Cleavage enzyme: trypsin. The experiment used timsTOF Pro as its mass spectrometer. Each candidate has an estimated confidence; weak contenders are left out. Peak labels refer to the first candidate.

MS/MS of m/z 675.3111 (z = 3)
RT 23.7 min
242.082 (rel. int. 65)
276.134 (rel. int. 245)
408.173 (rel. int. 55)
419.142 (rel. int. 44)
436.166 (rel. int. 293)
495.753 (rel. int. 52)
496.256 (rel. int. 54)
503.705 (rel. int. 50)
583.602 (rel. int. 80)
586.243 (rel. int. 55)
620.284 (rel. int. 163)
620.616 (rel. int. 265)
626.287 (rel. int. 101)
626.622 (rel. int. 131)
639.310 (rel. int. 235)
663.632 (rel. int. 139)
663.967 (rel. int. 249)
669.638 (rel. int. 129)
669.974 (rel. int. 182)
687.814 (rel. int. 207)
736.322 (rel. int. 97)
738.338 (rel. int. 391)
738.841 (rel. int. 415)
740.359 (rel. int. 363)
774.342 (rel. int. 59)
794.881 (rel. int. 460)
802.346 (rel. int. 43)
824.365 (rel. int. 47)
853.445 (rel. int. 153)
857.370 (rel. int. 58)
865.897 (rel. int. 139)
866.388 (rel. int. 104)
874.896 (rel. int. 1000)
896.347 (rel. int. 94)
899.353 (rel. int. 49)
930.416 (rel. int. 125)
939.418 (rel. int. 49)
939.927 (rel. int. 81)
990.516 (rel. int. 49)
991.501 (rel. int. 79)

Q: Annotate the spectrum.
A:
ion	m/z
y6	639.310
y7	740.359
y8	853.445
y9²⁺	495.753
y12²⁺	687.814
y13²⁺	738.338
y14²⁺	794.881
y15²⁺	874.896
y15³⁺	583.602
y16³⁺	626.287
b2	276.134
b3	436.166
b9²⁺	586.243
y15-H2O²⁺	865.897
y15-NH3²⁺	866.388
b3-NH3	419.142
a3	408.173
precursor-NH3³⁺	669.638
y9²⁺ M+1	496.256
y16³⁺ M+1	626.622
precursor-NH3³⁺ M+1	669.974
y13²⁺ M+1	738.841

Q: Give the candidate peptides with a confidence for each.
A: FQC[Carbamidomethyl]LTC[Carbamidomethyl]SHHITGSYQGK [99%]